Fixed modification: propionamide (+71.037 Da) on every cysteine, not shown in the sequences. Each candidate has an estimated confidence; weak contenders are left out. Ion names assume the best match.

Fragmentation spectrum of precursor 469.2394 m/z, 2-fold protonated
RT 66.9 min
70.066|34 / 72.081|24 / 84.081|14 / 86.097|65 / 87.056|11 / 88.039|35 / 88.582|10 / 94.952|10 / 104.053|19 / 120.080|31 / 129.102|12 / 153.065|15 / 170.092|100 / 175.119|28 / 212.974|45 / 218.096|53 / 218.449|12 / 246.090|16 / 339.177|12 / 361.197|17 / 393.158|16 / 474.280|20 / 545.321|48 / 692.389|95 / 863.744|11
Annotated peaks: 175.119: y1 +R, 361.197: y2 +W, 474.280: y3 +L, 545.321: y4 +A, 692.389: y5 +F, 246.090: b2 +NM, 393.158: b3 +F, 87.056: a1, 218.096: a2, 86.097: immonium L/I, 104.053: immonium M, 120.080: immonium F
Peptide call: NMFALWR - firm
Chemical formula: C44H64N12O9S | Theoretical neutral mass: 936.4640 Da | Cleavages seen: 5 of 6 | From protein: Large ribosomal subunit protein uL16m (MRPL16, Q3T0J3) | Organism: Bos taurus | Observed mass: 936.464 Da | Residues whose order the peaks leave open: N1-M2

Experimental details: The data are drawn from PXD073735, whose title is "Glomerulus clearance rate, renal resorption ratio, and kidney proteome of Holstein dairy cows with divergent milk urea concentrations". Origin (species): Bos taurus. The sample: strain: German Holstein; material: kidney cortex and medulla; medium: total mixed ration, 15% crude protein. Digested with trypsin. What were the spectra measured on? Q Exactive HF.